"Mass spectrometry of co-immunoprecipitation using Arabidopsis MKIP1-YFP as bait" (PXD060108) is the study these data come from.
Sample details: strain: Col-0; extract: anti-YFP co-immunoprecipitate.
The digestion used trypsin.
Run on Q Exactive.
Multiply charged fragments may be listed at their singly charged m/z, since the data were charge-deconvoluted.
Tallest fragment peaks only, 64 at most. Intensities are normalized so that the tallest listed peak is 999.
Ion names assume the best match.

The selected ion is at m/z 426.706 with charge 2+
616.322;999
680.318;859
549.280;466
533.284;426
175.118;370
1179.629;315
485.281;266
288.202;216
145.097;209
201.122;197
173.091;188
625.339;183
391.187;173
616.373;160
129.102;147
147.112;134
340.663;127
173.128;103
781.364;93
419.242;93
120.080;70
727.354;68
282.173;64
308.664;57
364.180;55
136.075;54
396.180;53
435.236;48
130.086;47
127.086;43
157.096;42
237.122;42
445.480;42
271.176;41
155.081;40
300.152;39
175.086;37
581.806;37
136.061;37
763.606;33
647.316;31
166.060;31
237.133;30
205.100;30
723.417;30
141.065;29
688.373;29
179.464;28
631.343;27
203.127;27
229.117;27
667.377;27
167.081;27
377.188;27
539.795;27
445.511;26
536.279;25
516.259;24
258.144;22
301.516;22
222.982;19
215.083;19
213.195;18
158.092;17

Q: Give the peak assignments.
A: [(175.118, "y1"), (288.202, "y2"), (419.242, "y3"), (533.284, "y4"), (680.318, "y5"), (340.663, "y5^2"), (781.364, "y6"), (391.187, "y6^2"), (173.091, "b2"), (158.092, "y1-NH3"), (271.176, "y2-NH3"), (516.259, "y4-NH3"), (616.322, "y5-CH4SO"), (308.664, "y5-CH4SO^2"), (155.081, "b2-H2O"), (145.097, "a2")]

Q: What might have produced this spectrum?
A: ATM(+15.99)NMLR
Est. probability: 0.98

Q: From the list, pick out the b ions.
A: b2.